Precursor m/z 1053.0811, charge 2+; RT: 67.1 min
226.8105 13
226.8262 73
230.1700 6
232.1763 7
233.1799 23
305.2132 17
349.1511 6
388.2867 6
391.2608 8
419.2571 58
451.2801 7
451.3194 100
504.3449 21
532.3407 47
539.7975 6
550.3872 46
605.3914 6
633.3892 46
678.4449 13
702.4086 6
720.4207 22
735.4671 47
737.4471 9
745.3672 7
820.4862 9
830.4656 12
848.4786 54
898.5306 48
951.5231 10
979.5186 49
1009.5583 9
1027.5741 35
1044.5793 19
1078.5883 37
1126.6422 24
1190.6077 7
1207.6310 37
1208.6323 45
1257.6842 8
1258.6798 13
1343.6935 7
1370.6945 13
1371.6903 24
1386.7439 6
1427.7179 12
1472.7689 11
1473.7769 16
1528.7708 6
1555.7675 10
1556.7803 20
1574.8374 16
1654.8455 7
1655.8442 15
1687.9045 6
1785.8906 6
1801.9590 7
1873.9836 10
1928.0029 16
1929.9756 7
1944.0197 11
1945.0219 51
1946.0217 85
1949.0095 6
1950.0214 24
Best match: [+304.2071]-NLTSQMVEYGQVK[+304.2071] [secure]
Mods: a TMTpro tag on the N-terminus and a TMTpro tag on K13; Precursor mass error: -0.3 ppm; Intensity explained: 65%; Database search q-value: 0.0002; Measured neutral mass: 2104.148 Da; Order not shown by the fragments: none
Labelled peaks: 451.3194 is y1; 550.3872 is y2; 678.4449 is y3; 735.4671 is y4; 898.5306 is y5; 1027.5741 is y6; 1126.6422 is y7; 1257.6842 is y8; 1472.7689 is y10; 419.2571 is b1; 532.3407 is b2; 633.3892 is b3; 720.4207 is b4; 848.4786 is b5; 979.5186 is b6; 1078.5883 is b7; 1207.6310 is b8; 1370.6945 is b9; 1427.7179 is b10; 1555.7675 is b11; 1654.8455 is b12; 1009.5583 is y6-H2O; 1556.7803 is y11-NH3; 702.4086 is b4-H2O; 830.4656 is b5-H2O; 1190.6077 is b8-NH3; 391.2608 is a1; 504.3449 is a2; 605.3914 is a3; 820.4862 is a5; 951.5231 is a6; 349.1511 is internal YGQ; 305.2132 is cleaved tag; 1208.6323 is b8 isotope; 1473.7769 is y10 isotope

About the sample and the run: Proteolysis was carried out with trypsin. These spectra were measured on Orbitrap Fusion Lumos.